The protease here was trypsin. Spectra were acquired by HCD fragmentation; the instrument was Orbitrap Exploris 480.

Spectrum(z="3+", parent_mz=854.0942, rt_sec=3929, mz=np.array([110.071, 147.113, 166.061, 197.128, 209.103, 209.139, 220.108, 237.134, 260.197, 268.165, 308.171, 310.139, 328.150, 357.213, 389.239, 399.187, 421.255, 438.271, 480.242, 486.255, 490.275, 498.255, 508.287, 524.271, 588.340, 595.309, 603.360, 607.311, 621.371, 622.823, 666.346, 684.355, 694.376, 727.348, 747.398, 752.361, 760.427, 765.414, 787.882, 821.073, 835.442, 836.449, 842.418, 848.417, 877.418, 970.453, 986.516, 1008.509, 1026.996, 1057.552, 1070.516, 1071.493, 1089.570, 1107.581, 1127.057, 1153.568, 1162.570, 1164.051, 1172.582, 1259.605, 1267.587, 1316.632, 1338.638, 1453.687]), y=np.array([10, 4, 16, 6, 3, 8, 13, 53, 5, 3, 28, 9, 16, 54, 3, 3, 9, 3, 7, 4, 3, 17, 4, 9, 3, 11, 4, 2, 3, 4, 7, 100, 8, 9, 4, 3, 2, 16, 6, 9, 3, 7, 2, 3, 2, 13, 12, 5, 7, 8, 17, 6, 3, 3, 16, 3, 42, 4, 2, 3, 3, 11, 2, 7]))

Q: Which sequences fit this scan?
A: VHALSIGENSVHGSDAPETAAQEIK (confident)

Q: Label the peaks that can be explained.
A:
  147.113 y(1)
  260.197 y(2)
  389.239 y(3)
  588.340 y(5)
  986.516 y(9)
  1057.552 y(10)
  1172.582 y(11)
  1259.605 y(12)
  1316.632 y(13)
  1453.687 y(14)
  727.348 y(14) 2+
  877.418 y(17) 2+
  970.453 y(19) 2+
  1026.996 y(20) 2+
  1070.516 y(21) 2+
  1127.057 y(22) 2+
  1162.570 y(23) 2+
  821.073 y(24) 3+
  237.134 b(2)
  308.171 b(3)
  421.255 b(4)
  508.287 b(5)
  621.371 b(6)
  1008.509 b(10)
  1107.581 b(11)
  622.823 b(12) 2+
  752.361 b(15) 2+
  787.882 b(16) 2+
  1153.568 y(23)-H2O 2+
  490.275 b(5)-H2O
  603.360 b(6)-H2O
  1089.570 b(11)-H2O
  209.139 a(2)
  848.417 parent-NH3 3+
  209.103 internal-HA
  310.139 internal-PET-H2O
  328.150 internal-PET
  399.187 internal-APET
  110.071 immonium H